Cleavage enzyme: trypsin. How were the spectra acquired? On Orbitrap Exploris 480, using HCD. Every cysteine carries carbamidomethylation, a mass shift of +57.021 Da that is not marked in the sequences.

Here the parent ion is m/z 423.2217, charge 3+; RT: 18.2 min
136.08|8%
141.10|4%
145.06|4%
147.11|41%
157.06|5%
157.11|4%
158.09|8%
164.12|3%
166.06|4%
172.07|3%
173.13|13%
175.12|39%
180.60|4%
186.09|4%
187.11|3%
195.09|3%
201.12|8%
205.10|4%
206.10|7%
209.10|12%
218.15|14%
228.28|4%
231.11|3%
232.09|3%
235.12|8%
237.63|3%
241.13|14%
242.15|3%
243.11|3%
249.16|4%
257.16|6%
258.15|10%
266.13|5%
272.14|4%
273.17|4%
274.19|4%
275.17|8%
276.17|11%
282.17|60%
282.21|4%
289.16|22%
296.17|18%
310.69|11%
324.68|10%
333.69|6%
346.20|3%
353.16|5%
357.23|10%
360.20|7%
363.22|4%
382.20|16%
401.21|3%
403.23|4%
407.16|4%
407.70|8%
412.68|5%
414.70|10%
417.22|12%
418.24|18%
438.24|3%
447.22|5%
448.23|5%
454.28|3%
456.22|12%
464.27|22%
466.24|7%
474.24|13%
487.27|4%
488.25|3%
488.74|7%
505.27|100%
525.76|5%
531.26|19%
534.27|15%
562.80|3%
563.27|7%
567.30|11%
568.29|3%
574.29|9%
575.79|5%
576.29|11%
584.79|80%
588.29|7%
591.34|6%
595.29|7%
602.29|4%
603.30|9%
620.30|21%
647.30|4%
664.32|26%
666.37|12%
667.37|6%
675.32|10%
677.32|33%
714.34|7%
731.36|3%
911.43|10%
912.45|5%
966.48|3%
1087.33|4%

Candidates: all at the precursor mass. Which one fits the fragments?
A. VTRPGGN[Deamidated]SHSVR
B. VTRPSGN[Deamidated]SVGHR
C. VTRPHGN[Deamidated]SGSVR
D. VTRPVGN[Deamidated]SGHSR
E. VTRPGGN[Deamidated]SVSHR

Option C.

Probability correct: 0.99
Matched peaks: int. SG 145.06, y1-H2O 157.11, y1-NH3 158.09, a2 173.13, y1 175.12, int. SV 187.11, int. HG 195.09, b2 201.12, int. SGS 232.09, int. PH 235.12, y2-NH3 257.16, int. TR 258.15, y2 274.19, b5²⁺ 296.17, b6²⁺ 324.68, b3 357.23, b7²⁺ 382.20, int. PHGN[Deamidated] 407.16, y8²⁺ 407.70, parent-H2O³⁺ 417.22, y4 418.24, y9-H2O²⁺ 447.22, y9²⁺ 456.22, y5-H2O 487.27, y5-NH3 488.25, b10-H2O²⁺ 488.74, y5 505.27, y10-NH3²⁺ 525.76, y10²⁺ 534.27, y11-H2O²⁺ 575.79, y11-NH3²⁺ 576.29, y11²⁺ 584.79, b5 591.34, y6-H2O 602.29, y6 620.30, y7 677.32, y9 911.43